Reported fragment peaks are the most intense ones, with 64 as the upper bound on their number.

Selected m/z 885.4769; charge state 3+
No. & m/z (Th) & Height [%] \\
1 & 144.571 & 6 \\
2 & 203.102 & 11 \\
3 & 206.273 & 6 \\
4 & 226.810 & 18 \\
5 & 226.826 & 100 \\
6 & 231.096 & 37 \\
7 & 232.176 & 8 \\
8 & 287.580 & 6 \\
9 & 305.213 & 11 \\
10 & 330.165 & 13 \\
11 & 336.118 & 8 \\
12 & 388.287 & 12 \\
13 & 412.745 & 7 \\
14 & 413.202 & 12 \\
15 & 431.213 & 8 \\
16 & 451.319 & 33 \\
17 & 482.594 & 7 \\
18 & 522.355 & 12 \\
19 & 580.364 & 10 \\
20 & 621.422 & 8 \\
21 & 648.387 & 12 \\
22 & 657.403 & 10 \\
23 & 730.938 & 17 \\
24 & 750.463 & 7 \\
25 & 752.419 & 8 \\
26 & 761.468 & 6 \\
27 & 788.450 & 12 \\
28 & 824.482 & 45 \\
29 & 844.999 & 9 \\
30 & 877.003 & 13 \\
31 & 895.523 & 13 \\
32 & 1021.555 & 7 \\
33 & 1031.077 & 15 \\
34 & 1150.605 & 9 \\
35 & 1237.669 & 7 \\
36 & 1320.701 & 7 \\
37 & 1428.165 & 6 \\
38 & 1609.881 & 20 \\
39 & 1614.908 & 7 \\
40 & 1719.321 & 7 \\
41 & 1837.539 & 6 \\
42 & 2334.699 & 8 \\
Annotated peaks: 451.319 y1 +K[TMTpro], 580.364 y2 +E, 824.482 y4 +PF, 412.745 y4²⁺, 657.403 y6²⁺ +GK[TMTpro], 730.938 y7²⁺ +F, 788.450 y8²⁺ +D, 844.999 y9²⁺ +L, 895.523 y10²⁺ +T, 1031.077 y13²⁺ +GDV, 231.096 b2 +TE, 330.165 b3 +V, 431.213 b4 +T, 413.202 b4-H2O, 203.102 a2, 336.118 internal YGD, 305.213 intact tag
Sequence: TEVTYGDVTLDFGK[TMTpro]PFEK[TMTpro]
How sure: secure, 99%
Lower-ranked matches: none
Elemental formula: C110[13C]14H190N22[15N]4O37; Intensity explained: 47%; Bonds covered: 12 of 17; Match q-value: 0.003; Stretches of unproven order: T1-E2, G6-V8, G13-K14, P15-F16

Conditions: enzyme=trypsin. Spectra from Orbitrap Fusion Lumos.